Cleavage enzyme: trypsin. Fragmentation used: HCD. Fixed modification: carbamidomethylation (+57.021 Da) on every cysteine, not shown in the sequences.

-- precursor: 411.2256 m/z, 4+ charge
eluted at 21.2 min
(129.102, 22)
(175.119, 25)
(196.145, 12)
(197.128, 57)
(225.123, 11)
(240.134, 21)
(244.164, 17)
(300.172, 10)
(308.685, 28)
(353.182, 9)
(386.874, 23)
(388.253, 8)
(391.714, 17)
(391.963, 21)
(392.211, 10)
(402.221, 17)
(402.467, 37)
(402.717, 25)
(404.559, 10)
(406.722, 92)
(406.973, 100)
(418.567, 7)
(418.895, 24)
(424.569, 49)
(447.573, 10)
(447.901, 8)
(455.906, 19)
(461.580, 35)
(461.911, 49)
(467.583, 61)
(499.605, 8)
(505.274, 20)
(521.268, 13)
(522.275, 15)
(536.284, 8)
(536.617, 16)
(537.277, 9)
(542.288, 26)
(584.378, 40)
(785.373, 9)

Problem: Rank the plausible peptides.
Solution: QLELRQEEERRR
ID confidence: 99%

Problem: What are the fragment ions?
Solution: y1 175.119 | y3++ 244.164 | y4++ 308.685 | y8+++ 386.874 | y9+++ 424.569 | y10+++ 467.583 | y11+++ 505.274 | y4-NH3++ 300.172 | b2-NH3 225.123 | b3-H2O 353.182 | parent-H2O++++ 406.722 | parent-NH3++++ 406.973

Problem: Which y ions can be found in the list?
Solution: y1, y3, y4, y8, y9, y10 and y11.

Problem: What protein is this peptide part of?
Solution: Non-POU domain-containing octamer-binding protein (NONO, Q15233), residues 339 to 350.

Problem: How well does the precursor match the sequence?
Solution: Taking 411.2249 as the calculated m/z, the error equals +1.6 ppm.